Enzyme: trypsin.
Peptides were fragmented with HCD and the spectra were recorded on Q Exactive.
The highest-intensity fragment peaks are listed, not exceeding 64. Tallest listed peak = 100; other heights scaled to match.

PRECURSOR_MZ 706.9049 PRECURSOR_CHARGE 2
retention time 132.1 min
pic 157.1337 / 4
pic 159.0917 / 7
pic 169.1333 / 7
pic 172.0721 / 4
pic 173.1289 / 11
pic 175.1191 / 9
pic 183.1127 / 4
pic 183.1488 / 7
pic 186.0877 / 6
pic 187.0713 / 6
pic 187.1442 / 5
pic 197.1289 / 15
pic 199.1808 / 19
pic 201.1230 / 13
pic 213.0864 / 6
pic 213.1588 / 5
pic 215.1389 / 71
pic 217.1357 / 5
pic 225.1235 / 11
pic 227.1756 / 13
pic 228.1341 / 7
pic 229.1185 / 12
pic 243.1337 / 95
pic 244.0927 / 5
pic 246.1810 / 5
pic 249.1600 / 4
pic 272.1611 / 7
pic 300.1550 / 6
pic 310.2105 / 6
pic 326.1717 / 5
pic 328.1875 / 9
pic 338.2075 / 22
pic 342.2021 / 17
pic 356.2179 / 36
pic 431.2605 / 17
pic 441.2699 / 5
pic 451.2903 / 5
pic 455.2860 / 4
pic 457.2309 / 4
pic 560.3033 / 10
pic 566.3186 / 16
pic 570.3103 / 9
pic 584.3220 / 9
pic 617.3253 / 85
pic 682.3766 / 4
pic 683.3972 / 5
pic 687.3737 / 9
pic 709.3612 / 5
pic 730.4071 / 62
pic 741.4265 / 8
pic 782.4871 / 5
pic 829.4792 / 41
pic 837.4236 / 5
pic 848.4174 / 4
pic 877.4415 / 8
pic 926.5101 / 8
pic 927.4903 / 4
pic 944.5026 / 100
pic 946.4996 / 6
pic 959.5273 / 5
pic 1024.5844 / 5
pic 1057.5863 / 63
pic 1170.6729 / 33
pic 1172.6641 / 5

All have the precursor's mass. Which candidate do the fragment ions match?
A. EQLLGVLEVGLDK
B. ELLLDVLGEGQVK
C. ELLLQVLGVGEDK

Answer: B, ELLLDVLGEGQVK.

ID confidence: 0.99
Identified fragments:
m/z 186.0877: int(GQ)
m/z 187.0713: int(GE)
m/z 199.1808: int(LL-CO)
m/z 201.1230: int(LD-CO)
m/z 213.1588: int(VL)
m/z 215.1389: a2
m/z 225.1235: b2-H2O
m/z 227.1756: int(LL)
m/z 228.1341: int(QV)
m/z 229.1185: int(LD)
m/z 243.1337: b2
m/z 244.0927: int(GEG)
m/z 246.1810: y2
m/z 300.1550: int(LGE)
m/z 328.1875: int(LDV)
m/z 338.2075: b3-H2O
m/z 342.2021: int(LLD)
m/z 356.2179: b3
m/z 431.2605: y4
m/z 441.2699: int(LLDV)
m/z 451.2903: b4-H2O
m/z 455.2860: int(LLLD)
m/z 560.3033: y5
m/z 566.3186: b5-H2O
m/z 617.3253: y6
m/z 683.3972: b6
m/z 730.4071: y7
m/z 829.4792: y8
m/z 944.5026: y9
m/z 1057.5863: y10
m/z 1170.6729: y11